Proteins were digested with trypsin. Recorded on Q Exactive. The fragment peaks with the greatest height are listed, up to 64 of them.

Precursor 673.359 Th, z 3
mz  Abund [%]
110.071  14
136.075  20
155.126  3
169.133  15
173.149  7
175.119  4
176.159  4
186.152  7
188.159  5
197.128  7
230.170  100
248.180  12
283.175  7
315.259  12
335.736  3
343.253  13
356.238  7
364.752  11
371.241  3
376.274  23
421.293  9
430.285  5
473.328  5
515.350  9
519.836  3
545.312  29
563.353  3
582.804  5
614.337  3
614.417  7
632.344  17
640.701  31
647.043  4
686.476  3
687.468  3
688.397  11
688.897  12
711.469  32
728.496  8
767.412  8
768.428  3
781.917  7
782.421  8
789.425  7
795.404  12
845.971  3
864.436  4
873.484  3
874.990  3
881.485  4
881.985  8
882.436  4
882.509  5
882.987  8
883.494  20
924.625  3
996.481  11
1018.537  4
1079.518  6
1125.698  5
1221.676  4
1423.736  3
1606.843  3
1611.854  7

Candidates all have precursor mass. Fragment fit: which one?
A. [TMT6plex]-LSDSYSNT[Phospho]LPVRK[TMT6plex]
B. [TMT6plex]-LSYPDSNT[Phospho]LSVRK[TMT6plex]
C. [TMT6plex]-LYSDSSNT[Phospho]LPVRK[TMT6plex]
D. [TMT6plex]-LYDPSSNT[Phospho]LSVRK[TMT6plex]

A
Matches among the b and y ions: 11 for A, 3 for B, 8 for C and 2 for D.

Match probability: 0.99
Fragment ions: y1 = 376.274, y4 = 728.496, y4++ = 364.752, y5++ = 421.293, b1 = 343.253, b2 = 430.285, b3 = 545.312, b4 = 632.344, b5 = 795.404, b6 = 882.436, b7 = 996.481, y2-NH3 = 515.350, y3-NH3 = 614.417, y4-NH3 = 711.469, y4-NH3++ = 356.238, y6-H3PO4 = 924.625, y7-H3PO4++ = 519.836, y8-H3PO4 = 1125.698, y8-H3PO4++ = 563.353, y10-H3PO4++ = 688.397, y12-H3PO4++ = 789.425, b4-H2O = 614.337, b8-H3PO4 = 1079.518, a1 = 315.259, a5 = 767.412, parent-H3PO4+++ = 640.701, int(PV-CO) = 169.133, int(PV) = 197.128, Y immonium = 136.075, cleaved tag = 230.170, y10-H3PO4++ isotope = 688.897